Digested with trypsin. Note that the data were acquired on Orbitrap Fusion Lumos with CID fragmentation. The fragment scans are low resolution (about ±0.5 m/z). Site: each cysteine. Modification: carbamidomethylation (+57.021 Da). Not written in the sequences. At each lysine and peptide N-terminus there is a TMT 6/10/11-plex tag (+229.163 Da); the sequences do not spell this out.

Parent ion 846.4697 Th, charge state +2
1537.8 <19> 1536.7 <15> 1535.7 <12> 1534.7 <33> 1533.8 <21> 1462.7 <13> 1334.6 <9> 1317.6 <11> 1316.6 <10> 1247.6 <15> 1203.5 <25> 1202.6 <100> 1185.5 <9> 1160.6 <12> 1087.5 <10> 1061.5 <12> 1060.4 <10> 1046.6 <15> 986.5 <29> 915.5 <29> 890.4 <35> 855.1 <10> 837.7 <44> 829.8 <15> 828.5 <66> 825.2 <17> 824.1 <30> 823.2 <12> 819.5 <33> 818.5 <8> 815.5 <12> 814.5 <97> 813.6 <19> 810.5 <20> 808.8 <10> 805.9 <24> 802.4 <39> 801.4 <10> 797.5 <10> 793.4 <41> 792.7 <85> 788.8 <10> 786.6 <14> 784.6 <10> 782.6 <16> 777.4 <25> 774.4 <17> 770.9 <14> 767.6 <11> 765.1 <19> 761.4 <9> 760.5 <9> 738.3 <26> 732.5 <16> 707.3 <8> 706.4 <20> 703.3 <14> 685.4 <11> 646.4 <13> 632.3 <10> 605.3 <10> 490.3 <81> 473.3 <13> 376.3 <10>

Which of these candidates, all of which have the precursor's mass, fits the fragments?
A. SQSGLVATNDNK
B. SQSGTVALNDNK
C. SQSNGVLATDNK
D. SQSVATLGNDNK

Option C: SQSNGVLATDNK. Looking at matched b and y ions, we get 9 for A, 8 for B, 17 for C and 9 for D.

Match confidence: 0.99
Matched peaks: 376.3 (y1); 490.3 (y2); 605.3 (y3); 646.4 (b4); 685.4 (b5-H2O); 703.3 (b5); 706.4 (y4); 707.3 (y4 isotope); 774.4 (a6); 777.4 (y5); 802.4 (b6); 837.7 (parent-H2O^2); 890.4 (y6); 915.5 (b7); 986.5 (b8); 1046.6 (y8); 1087.5 (b9); 1160.6 (y9); 1185.5 (b10-NH3); 1202.6 (b10); 1203.5 (b10 isotope); 1247.6 (y10); 1316.6 (b11)